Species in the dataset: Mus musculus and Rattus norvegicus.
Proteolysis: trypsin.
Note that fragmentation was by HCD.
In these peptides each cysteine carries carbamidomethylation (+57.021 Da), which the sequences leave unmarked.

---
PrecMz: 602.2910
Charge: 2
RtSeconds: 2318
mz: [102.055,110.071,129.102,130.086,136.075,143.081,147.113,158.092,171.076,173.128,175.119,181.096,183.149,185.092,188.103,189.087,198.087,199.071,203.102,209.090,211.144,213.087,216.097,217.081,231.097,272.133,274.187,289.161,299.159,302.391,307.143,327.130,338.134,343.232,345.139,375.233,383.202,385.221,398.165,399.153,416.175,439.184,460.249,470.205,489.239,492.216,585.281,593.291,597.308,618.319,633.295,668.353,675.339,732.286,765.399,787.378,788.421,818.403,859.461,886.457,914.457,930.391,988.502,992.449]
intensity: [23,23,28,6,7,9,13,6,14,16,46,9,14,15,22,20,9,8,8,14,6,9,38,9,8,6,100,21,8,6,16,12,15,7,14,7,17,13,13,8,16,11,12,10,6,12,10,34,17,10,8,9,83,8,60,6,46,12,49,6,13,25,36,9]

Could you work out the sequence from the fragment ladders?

Taking the precursor at m/z 602.2910 with its charge of 2+, we get a neutral mass of 1202.567 Da.

Series: y; read from: C-terminus; start: water plus a proton (19.018):
y1 175.119: +156.101 = R
y2 274.187: +99.068 = V
y? 460.249: +186.062 = a gap that may be W, or A + D, or E + G (this step gives no order)
y? 597.308: +137.059 = H
y? 668.353: +71.045 = A
y? 765.399: +97.046 = P
Step from the final y ion to the whole peptide (MH+): 438.18 = a stretch that the mass alone does not identify

From a start of one proton (1.007), the b ions read from the N-terminal end:
b2 209.090: +208.083 = a gap that may be A + H (this step gives no order)
b3 338.134: +129.044 = E
b4 439.184: +101.050 = T
b? 930.391: +491.207 = a stretch that the mass alone does not identify
Subtracting water and the last b ion from MH+: 255.17 = a gap that may be R + V (this step gives no order)

These steps get as far as [208.083]ETPAH[186.062]VR, leaving the gaps open.

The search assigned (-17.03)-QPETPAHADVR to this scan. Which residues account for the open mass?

(-17.03)-QP accounts for the 208.083 gap (calc. 208.085).
AD accounts for the 186.062 gap (calc. 186.064).
Its calculated mass is 1202.568 Da, and the precursor gives 1202.567.

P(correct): 0.99
Fragment ions: Imm-E at 102.055 | Imm-H at 110.071 | y1-NH3 at 158.092 | y1 at 175.119 | a2 at 181.096 | b2 at 209.090 | y2 at 274.187 | y5++ at 299.159 | b3 at 338.134 | y7++ at 383.202 | b4 at 439.184 | y4 at 460.249 | y9-H2O++ at 489.239 | internal PAHAD at 492.216 | prec-H2O++ at 593.291 | y5 at 597.308 | internal PETPAH at 633.295 | y6 at 668.353 | y7 at 765.399 | b9 at 930.391
Another precursor seems to contribute: NTEAIGNEVTR, 2+, precursor 602.30. Ions: b2 at 216.097 | b3 at 345.139 | y3 at 375.233 | b4 at 416.175 | y5 at 618.319 | y6 at 675.339 | y7 at 788.421 | y8 at 859.461 | y9 at 988.502